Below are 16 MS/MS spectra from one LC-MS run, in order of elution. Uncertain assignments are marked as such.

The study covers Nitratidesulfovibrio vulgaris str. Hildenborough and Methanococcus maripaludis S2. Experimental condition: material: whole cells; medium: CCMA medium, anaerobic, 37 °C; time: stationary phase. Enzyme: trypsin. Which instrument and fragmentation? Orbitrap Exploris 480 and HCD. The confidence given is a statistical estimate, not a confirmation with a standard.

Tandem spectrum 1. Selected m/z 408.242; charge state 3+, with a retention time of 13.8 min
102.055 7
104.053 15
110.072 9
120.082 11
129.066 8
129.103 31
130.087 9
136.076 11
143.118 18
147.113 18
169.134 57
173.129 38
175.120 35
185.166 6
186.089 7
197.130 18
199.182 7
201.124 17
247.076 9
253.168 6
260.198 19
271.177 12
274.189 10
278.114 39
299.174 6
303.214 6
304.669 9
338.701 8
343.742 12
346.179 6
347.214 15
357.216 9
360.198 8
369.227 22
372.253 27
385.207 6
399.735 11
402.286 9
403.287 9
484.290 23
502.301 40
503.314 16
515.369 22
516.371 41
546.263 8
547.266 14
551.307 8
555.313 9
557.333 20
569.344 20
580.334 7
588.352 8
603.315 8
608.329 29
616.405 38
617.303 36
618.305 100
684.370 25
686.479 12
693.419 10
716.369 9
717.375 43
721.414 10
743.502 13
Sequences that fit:
1. LRQH(ox)GIEVVR (prob. 0.75)
Observed mass: 1221.704 Da
Peaks accounted for:
502.30 y4
175.12 y1
608.33 b5
484.29 y4-18
693.42 a6
274.19 y2
721.41 b6
555.31 y9^2
110.07 imm H
304.67 b5^2
551.31 b4
102.06 imm E
580.33 a5
253.17 b2-17

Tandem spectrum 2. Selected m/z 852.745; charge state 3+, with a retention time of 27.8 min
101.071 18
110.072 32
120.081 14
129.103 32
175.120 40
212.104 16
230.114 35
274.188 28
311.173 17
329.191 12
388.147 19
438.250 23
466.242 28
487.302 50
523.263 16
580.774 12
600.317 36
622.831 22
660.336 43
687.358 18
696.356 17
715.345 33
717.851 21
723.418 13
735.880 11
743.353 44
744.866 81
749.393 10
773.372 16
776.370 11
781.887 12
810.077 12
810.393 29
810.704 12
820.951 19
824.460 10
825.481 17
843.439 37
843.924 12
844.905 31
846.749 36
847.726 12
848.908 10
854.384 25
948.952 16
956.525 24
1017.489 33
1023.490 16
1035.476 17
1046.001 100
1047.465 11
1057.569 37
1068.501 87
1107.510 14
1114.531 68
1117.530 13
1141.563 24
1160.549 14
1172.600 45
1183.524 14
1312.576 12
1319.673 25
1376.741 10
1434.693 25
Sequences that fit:
1. GATVHGHSLRLDEN(deam)GMMFDALQR (prob. 0.99)
Elemental formula: C107H170N34O35S2
Share of listed intensity explained: 51%
Observed mass: 2555.213 Da
Peaks accounted for:
1046.00 y18^2
1068.50 y9
744.87 b14^2
1114.53 y19^2
487.30 y4
175.12 y1
846.75 prec-18^3
230.11 b3
1017.49 y17^2
110.07 imm H
466.24 b5
438.25 a5
622.83 b12^2
101.07 a2
687.36 b13^2
1035.48 b19^2
311.17 b4-18
948.95 y16^2
773.37 b15^2
212.10 b3-18
523.26 b6
120.08 imm F
1183.52 y10
1312.58 y11
776.37 y20^3
848.91 y14^2
749.39 y6

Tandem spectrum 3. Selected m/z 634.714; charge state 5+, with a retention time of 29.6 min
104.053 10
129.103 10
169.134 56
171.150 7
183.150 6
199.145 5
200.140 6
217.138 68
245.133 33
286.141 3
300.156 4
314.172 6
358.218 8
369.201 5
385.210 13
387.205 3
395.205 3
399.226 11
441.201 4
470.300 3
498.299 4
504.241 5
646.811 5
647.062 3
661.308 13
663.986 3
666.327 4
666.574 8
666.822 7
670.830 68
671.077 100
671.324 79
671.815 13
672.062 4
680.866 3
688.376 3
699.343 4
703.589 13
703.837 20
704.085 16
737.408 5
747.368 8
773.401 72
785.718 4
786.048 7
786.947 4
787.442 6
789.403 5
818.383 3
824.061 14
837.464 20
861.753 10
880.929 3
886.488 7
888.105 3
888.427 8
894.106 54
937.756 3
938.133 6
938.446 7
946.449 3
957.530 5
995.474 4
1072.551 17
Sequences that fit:
1. LMLMPLDDHLAHRGDGIFESMKYEHGR isolated at M+1 (prob. 0.90)
Elemental formula: C138H214N40O40S3
Share of listed intensity explained: 27%
Observed mass: 3168.534 Da (M+1 peak)
Peaks accounted for:
217.14 a2
894.11 y23^3
245.13 b2
661.31 y5
861.75 y22^3
104.05 imm M
358.22 b3
747.37 y19^3
786.05 y20^3 iso1
789.40 y6
504.24 y8^2
369.20 y3
441.20 internal-PLDD
785.72 y20^3
995.47 y17^2
286.14 internal-DGI
663.99 y17^3
395.21 y6^2

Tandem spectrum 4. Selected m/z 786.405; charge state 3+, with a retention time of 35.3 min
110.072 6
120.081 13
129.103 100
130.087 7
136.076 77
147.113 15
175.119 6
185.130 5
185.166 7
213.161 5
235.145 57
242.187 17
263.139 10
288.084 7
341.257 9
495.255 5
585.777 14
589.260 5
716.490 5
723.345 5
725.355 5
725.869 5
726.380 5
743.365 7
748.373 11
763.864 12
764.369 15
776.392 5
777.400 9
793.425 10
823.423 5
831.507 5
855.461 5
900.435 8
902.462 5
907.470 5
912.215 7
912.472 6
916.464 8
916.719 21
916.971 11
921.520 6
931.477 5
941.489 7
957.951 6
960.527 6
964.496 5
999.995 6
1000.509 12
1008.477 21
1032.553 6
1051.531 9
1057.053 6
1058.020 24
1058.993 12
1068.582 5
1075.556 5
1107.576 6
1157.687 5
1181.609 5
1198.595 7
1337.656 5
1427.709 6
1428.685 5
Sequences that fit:
1. LKVTDSWVDEDFKNALNYAK isolated at M+1 (prob. 0.99)
Elemental formula: C107H162N26O34
Share of listed intensity explained: 49%
Observed mass: 2356.193 Da (M+1 peak)
Peaks accounted for:
129.10 y1-18
136.08 imm Y
1058.02 y18^2
1008.48 y17^2
242.19 b2
147.11 y1
120.08 imm F
748.37 y19^3
793.43 y7
341.26 b3
777.40 y7-17 iso1
900.44 y15^2
130.09 y1-17
957.95 y16^2
921.52 y8
495.26 y4
776.39 y7-17
1068.58 y9
931.48 b16^2

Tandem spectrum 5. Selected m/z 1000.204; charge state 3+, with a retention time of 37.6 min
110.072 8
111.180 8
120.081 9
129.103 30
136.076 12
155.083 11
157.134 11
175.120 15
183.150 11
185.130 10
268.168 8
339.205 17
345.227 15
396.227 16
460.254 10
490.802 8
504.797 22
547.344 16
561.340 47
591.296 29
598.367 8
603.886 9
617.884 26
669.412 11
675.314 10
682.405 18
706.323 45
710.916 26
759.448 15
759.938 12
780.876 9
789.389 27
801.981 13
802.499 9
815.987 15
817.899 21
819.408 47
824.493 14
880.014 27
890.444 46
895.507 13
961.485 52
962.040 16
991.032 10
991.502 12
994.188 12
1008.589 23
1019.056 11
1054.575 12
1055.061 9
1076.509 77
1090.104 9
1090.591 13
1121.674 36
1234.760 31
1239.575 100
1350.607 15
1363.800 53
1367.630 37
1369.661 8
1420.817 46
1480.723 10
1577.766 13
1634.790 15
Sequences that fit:
1. IAKERAPELLLEGPLQYDAAIDMDVAR isolated at M+1 (prob. 0.99)
Elemental formula: C132H217N35O42S
Share of listed intensity explained: 84%
Observed mass: 2997.590 Da (M+1 peak)
Peaks accounted for:
1239.58 y11
1076.51 y10
1363.80 b12
961.49 y9
561.34 b10^2
819.41 y7
1420.82 b13
890.44 y8
706.32 y6
1367.63 y12
1121.67 b10
1234.76 b11
591.30 y5
880.01 b16^2
789.39 y14^2
617.88 b11^2
710.92 b13^2
1008.59 b9
504.80 b9^2
817.90 y15^2
682.41 b12^2
339.21 internal-PLQ
396.23 internal-GPLQ
1350.61 y12-17
175.12 y1
1634.79 y15
815.99 b15^2
345.23 y3
759.45 b14^2
1577.77 y14
895.51 b8
1054.58 b19^2
136.08 imm Y
994.19 prec-17^3
155.08 internal-GP
669.41 b6
1019.06 b18^2
157.13 a2
675.31 y12-18^2
185.13 b2
1480.72 y13
460.25 y4
1090.10 b20^2
780.88 y14-17^2
268.17 internal-GPL
598.37 b5

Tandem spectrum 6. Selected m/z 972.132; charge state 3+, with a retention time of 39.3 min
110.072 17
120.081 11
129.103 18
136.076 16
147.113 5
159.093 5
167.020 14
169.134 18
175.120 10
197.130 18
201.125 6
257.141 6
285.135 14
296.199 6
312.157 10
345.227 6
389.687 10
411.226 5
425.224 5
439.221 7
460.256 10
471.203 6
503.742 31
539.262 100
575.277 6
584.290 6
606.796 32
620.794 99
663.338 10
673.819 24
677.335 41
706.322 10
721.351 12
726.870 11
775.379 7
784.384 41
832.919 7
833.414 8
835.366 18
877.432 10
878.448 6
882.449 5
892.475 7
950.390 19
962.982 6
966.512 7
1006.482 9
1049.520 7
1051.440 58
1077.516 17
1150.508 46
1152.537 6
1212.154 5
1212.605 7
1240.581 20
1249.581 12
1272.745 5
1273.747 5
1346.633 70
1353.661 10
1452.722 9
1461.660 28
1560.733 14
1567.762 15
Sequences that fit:
1. HFADLHGVEAYIVDPVVTDEMDDVAR isolated at M+1 (prob. 0.99)
Elemental formula: C128H193N33O43S
Share of listed intensity explained: 87%
Observed mass: 2913.374 Da (M+1 peak)
Peaks accounted for:
539.26 b10^2
620.79 b11^2
1346.63 y12
1051.44 y9
1150.51 y10
677.34 b12^2
784.38 b14^2
503.74 b9^2
1461.66 y13
673.82 y12^2
1240.58 b11
950.39 y8
169.13 internal-PV-28
835.37 y7
197.13 internal-PV
1077.52 b10
110.07 imm H
136.08 imm Y
1567.76 b14
285.14 b2
1560.73 y14
1249.58 y11
721.35 b6
726.87 b13^2
120.08 imm F
1353.66 b12
389.69 b7^2
175.12 y1
877.43 b8
706.32 y6
312.16 internal-VDP
460.26 y4
1452.72 b13
1006.48 b9
833.41 b15^2 iso1
439.22 b8^2
832.92 b15^2
1049.52 a10
775.38 b14-18^2
345.23 y3
296.20 internal-PVV
471.20 b4
575.28 y5
584.29 b5
201.13 internal-VT
257.14 a2
411.23 internal-VDPV
882.45 b16^2

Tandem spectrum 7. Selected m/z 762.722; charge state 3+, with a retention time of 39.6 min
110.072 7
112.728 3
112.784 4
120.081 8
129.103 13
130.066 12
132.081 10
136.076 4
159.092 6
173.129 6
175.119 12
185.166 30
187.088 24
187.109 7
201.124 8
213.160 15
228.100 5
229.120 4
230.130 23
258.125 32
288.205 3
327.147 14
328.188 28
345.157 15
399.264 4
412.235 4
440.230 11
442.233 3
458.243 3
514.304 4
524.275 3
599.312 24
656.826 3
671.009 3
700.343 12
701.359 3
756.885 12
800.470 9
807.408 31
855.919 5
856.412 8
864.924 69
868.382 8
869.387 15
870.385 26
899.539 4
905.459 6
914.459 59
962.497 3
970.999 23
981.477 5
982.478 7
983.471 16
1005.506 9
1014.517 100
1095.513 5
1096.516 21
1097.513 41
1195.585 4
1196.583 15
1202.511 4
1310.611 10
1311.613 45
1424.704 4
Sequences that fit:
1. AWSLVDTISDAELWRTHER isolated at M+1 (prob. 0.99)
Elemental formula: C101H153N29O32
Share of listed intensity explained: 61%
Observed mass: 2285.144 Da (M+1 peak)
Peaks accounted for:
1014.52 y17^2
864.92 y14^2
914.46 y15^2
258.13 b2
807.41 y13^2
185.17 internal-LV-28
328.19 internal-LVD
599.31 y9^2
971.00 y16^2
230.13 a2
213.16 internal-LV
345.16 b3
327.15 b3-18
756.89 y12^2
700.34 y11^2
175.12 y1
440.23 b4-18
1005.51 y17-18^2
856.41 y14-17^2
201.12 internal-SL
110.07 imm H
159.09 imm W
905.46 y15-18^2
173.13 internal-SL-28
855.92 y14-18^2
656.83 y10^2
458.24 b4

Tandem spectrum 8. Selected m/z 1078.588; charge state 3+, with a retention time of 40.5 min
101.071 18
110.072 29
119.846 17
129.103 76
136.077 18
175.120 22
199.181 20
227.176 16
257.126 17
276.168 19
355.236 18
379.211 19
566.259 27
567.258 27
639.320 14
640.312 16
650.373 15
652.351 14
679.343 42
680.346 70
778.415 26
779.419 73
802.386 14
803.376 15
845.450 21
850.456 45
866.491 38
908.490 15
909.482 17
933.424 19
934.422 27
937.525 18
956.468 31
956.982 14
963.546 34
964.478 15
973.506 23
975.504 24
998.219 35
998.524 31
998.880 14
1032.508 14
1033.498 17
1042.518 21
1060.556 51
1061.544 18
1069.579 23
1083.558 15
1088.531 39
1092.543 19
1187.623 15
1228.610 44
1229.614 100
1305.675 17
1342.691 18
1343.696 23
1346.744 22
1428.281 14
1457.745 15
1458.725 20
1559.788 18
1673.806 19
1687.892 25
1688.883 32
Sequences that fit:
1. LQHYFQFQVILKPSPDNVQELYLGSLR isolated at M+1 (prob. 0.40)
2. LQHYFQFQ(deam)VILKPSPDNVQELYLGSLR (prob. 0.10)
3. HLRPADAPDIVFTPGTEKPVPRIHGGAAGTR (prob. 0.10)
Observed mass: 3232.742 Da (M+1 peak)
Peaks accounted for (best match):
1688.88 y15 iso1
110.07 imm H
1687.89 y15
1069.58 b18-17^2
175.12 y1
1092.54 b8
379.21 b3
136.08 imm Y
101.07 imm Q
964.48 b7
908.49 y16^2

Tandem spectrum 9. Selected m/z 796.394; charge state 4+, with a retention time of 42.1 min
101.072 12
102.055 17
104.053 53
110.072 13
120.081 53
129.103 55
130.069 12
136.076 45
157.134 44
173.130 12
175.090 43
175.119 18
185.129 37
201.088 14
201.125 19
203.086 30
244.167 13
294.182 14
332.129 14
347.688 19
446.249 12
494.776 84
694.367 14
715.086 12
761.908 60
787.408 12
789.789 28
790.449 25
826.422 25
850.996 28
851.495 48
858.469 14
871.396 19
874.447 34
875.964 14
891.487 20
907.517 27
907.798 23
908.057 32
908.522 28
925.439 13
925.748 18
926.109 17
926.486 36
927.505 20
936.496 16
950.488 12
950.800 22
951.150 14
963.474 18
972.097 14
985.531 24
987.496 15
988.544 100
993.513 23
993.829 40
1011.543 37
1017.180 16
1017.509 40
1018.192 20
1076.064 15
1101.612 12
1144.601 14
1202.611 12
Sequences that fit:
1. MAEEVFADHEGITVEPFSGLLVDYAERR isolated at M+2 (prob. 0.90)
Elemental formula: C141H214N36O46S
Share of listed intensity explained: 37%
Observed mass: 3181.547 Da (M+2 peak)
Peaks accounted for:
761.91 y13^2
104.05 imm M
120.08 imm F
136.08 imm Y
175.09 a2
1017.51 y27^3 iso1
1011.54 y18^2
926.49 y16^2
874.45 y23^3
203.09 b2
826.42 y14^2
347.69 y5^2
175.12 y1
102.06 imm E
1017.18 y27^3
1076.06 y19^2
1144.60 y20^2
332.13 b3
694.37 y5
875.96 y15^2
110.07 imm H
950.49 y25^3

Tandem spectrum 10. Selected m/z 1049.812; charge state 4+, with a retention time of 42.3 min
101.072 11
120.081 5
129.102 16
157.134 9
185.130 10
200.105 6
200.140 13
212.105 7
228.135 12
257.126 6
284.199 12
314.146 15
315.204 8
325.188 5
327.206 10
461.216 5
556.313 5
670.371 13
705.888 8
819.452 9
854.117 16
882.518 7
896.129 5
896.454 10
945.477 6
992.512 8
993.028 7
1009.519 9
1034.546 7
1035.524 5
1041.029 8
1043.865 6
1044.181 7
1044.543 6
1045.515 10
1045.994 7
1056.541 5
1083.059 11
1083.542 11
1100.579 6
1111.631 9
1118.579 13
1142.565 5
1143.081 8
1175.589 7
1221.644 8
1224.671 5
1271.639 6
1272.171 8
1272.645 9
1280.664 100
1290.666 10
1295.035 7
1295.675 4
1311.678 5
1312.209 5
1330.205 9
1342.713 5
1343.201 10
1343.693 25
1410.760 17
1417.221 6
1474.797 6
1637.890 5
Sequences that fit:
1. ALVMKPIETQLDAQVPNLAFAEEN(-nh3)IAIKDDLM(ox)GRDSLK (prob. 0.15)
2. ALVMKPIETQLDAQVPN(-nh3)LAFAEENIAIKDDLM(ox)GRDSLK (prob. 0.15)
3. ALVMKPIETQLDAQVP(ox)NLAFAEEN(-nh3)IAIKDDLMGRDSLK (prob. 0.05)
Observed mass: 4195.219 Da
Peaks accounted for (best match):
1410.76 b13
129.10 y1-18
670.37 b12^2
284.20 b3
101.07 imm Q
185.13 b2
157.13 a2
1111.63 b10
819.45 b15^2
705.89 b13^2
882.52 b8
1271.64 y23-17^2
556.31 b10^2
1637.89 b15
120.08 imm F

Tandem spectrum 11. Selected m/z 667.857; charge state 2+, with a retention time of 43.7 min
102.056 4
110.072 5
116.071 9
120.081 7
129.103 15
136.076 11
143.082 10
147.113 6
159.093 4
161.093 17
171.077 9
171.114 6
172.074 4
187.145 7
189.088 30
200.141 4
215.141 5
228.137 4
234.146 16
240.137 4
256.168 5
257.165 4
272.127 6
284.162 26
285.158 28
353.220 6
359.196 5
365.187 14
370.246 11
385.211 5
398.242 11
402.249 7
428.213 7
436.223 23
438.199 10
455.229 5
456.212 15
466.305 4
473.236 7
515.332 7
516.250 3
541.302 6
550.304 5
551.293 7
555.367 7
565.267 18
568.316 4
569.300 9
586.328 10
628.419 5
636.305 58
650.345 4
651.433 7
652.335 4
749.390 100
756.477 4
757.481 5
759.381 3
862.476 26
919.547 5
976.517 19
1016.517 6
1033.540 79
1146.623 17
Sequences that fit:
1. STIGNIIAEAMSK (prob. 0.99)
Elemental formula: C56H99N15O20S
Share of listed intensity explained: 78%
Observed mass: 1333.699 Da
Peaks accounted for:
749.39 y7
1033.54 y10
636.31 y6
189.09 b2
285.16 internal-IGN
862.48 y8
284.16 b3-18
436.22 y4
976.52 y9
565.27 y5
1146.62 y11
161.09 a2
234.15 y2
456.21 b5-17
129.10 y1-18
365.19 y3
398.24 internal-IGNI
586.33 b6
569.30 b6-17
171.08 b2-18
187.15 internal-TI-28
473.24 b5
171.11 internal-IG
272.13 internal-AEA
147.11 y1
1016.52 y10-17
359.20 b4
455.23 b5-18
385.21 internal-IAEA
215.14 internal-TI
568.32 b6-18
228.14 internal-NI
200.14 internal-NI-28
102.06 imm E
172.07 internal-GN

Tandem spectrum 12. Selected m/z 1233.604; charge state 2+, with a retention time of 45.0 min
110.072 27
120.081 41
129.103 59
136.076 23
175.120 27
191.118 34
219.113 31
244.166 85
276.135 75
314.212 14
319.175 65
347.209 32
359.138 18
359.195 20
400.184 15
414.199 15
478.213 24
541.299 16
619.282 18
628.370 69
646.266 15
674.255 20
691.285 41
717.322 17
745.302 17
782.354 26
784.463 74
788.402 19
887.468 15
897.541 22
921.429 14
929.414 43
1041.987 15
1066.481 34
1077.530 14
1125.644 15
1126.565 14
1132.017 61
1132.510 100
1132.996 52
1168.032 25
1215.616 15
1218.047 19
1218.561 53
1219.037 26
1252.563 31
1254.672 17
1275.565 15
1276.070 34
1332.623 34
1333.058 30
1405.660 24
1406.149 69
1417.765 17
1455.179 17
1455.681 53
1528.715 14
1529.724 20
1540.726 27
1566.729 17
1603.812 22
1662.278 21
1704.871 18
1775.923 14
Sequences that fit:
1. D(-h2o)GFGFNAATGEYEDLIGVGVIDPK (prob. 0.85)
Elemental formula: C112H164N26O37
Share of listed intensity explained: 30%
Observed mass: 2465.193 Da
Peaks accounted for:
244.17 y2
784.46 y8
628.37 y6
129.10 y1-18
120.08 imm F
691.29 b7
136.08 imm Y
897.54 y9
1603.81 y15
674.26 b7-17
359.20 y3
359.14 b4
1704.87 y16
1254.67 y12
745.30 b8-17
1417.77 y13
1125.64 y11
1775.92 y17

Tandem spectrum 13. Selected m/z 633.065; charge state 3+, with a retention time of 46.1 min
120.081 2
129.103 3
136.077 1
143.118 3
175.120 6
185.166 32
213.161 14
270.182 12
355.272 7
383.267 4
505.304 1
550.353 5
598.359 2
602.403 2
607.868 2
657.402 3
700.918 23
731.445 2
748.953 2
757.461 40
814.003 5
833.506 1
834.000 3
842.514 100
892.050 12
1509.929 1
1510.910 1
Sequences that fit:
1. LVGIISVDRIVESVLKR isolated at M+1 (prob. 0.99)
Elemental formula: C85H154N24O24
Share of listed intensity explained: 95%
Observed mass: 1896.173 Da (M+1 peak)
Peaks accounted for:
842.51 y15^2
757.46 y13^2
185.17 a2
700.92 y12^2
213.16 b2
270.18 b3
892.05 y16^2
355.27 a4
175.12 y1
550.35 y9^2
814.00 y14^2
383.27 b4
834.00 y15-17^2
657.40 y11^2
602.40 y5
748.95 y13-17^2
731.45 y6
607.87 y10^2
833.51 y15-18^2

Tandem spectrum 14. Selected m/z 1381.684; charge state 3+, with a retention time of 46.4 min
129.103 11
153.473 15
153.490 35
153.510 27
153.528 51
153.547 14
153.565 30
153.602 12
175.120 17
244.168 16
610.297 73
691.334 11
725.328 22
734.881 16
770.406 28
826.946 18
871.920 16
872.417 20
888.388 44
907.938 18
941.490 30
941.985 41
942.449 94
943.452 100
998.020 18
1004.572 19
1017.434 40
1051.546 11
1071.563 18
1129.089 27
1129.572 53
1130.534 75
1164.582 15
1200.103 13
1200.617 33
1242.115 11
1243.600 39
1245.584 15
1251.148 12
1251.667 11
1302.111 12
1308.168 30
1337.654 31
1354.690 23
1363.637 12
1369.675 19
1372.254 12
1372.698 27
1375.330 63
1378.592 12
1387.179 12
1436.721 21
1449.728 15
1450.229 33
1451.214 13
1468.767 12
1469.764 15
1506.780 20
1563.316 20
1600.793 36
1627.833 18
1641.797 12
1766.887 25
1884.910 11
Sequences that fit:
1. AIHERYGDKAEVVAINDLFDAATN(deam)FHLLEYDTNYGR isolated at M+1 (prob. 0.80)
Observed mass: 4142.030 Da (M+1 peak)
Peaks accounted for:
943.45 y16^2
942.45 b8
1130.53 y9
610.30 y5
1375.33 prec-18^3
888.39 y7
941.99 b17^2 iso1
1017.43 y8
1243.60 y10
1600.79 y28^2
1450.23 b26^2
1337.65 y23^2
1308.17 b24^2
941.49 b17^2
770.41 b6
1129.09 b20^2
1372.70 b25-18^2
1766.89 b16
725.33 y6
1436.72 y25^2
872.42 y14^2
1506.78 b27^2
1563.32 b28^2
1369.68 b12
1071.56 b19^2
826.95 b15^2
1627.83 b29^2
907.94 y15^2
998.02 b18^2
175.12 y1
734.88 b13^2
1469.76 b13 iso1
1164.58 b21^2
1245.58 y21^2
1200.10 b22^2
1468.77 b13
1387.18 y24^2
1302.11 y22^2
1363.64 y11-17
1242.12 b23-17^2

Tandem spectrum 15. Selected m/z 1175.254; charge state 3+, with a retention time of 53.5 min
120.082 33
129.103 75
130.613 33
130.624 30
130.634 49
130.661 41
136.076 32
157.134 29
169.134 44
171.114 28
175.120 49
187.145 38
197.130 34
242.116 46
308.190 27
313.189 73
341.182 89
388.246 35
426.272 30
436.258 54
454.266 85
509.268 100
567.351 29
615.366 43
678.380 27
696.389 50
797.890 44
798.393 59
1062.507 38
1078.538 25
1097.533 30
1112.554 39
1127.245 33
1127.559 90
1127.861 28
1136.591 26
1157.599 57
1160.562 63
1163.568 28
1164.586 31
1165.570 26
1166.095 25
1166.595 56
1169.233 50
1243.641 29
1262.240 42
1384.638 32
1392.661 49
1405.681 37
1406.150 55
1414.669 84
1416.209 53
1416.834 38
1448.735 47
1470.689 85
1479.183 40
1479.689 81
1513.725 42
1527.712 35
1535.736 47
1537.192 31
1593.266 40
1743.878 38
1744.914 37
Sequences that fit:
1. SGPVLLEPIM(ox)DVEVVTPDEYLGDVMGDLNGRR and a sodium ion in place of a proton (+21.982 Da), position not fixed by the fragments (prob. 0.30)
Observed mass: 3522.740 Da
Peaks accounted for:
509.27 y9^2
341.18 b4
454.27 b5
1470.69 y26-17^2
1414.67 y25^2
1479.69 y26^2 iso1
313.19 a4
798.39 y14^2 iso1
1406.15 y25-17^2
436.26 b5-18
1169.23 prec-18^3
696.39 b7
175.12 y1
1535.74 y27^2
242.12 b3
797.89 y14^2
615.37 y5
1479.18 y26^2
1405.68 y25-18^2
388.25 y3
136.08 imm Y
426.27 a5
567.35 b6
308.19 y5^2
678.38 b7-18

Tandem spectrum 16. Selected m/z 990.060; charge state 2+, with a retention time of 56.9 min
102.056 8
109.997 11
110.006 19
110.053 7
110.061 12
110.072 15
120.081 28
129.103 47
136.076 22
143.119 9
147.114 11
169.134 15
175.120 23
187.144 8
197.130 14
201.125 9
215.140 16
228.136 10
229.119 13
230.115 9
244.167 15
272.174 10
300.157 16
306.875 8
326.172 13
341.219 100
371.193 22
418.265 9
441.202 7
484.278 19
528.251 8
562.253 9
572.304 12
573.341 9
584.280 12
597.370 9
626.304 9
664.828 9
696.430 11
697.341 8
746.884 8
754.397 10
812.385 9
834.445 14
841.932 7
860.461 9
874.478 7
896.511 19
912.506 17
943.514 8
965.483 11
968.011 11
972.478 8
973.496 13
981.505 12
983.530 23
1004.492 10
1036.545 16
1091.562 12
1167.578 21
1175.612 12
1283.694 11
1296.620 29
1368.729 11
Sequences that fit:
1. DIAAIIVEAVAGNMGLVPPK isolated at M+1 (prob. 0.99)
Elemental formula: C89H152N22O26S
Share of listed intensity explained: 39%
Observed mass: 1978.105 Da (M+1 peak)
Peaks accounted for:
341.22 y3
129.10 y1-18
983.53 y10
371.19 b4
484.28 b5
896.51 b9
912.51 y9
300.16 b3
244.17 y2
229.12 b2
696.43 b7
1368.73 b14
147.11 y1
228.14 internal-VAG
597.37 b6
201.13 a2
102.06 imm E